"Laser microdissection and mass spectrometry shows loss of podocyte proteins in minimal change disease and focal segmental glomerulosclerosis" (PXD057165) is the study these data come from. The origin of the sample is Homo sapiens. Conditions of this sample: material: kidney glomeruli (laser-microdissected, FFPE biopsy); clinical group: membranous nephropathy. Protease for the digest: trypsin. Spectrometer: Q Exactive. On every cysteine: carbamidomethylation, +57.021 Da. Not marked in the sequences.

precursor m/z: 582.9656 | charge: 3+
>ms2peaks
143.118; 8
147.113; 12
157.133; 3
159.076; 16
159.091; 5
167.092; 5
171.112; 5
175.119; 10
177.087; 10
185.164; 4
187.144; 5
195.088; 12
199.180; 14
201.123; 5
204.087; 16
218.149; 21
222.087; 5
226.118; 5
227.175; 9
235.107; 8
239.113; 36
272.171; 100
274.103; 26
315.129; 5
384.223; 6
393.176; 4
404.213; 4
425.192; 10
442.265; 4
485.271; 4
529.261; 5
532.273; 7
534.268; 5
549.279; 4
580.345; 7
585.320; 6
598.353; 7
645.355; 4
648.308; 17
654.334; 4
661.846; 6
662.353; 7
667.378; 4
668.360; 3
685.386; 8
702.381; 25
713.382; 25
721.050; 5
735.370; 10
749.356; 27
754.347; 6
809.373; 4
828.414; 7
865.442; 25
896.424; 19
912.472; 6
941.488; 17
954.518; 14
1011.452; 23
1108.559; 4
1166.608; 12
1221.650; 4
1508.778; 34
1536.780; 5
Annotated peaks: 147.113 y1, 159.091 immonium W, 167.092 y3(2+), 201.123 y2-NH3, 218.149 y2, 239.113 b2, 315.129 QAD internal, 404.213 y4, 425.192 b3, 532.273 y5, 549.279 y14(3+), 645.355 y6, 661.846 y12(2+), 662.353 y12(2+) isotope, 702.381 y7, 754.347 b6, 865.442 y8, 1108.559 y10, 1221.650 y11, 1508.778 y13
Assignment: THWTLDKYGIQADAK, 99%
Modified residues: none | Molecular formula: C79H119N21O24 | Theoretical neutral mass: 1745.8737 Da | Share of listed intensity explained: 31% | Bond coverage: 14 of 14 | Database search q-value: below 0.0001 | From protein: Fermitin family homolog 2 (FERMT2, Q96AC1) | Taxon: Homo sapiens | Neutral mass: 1745.875 Da | Stretches of unproven order: none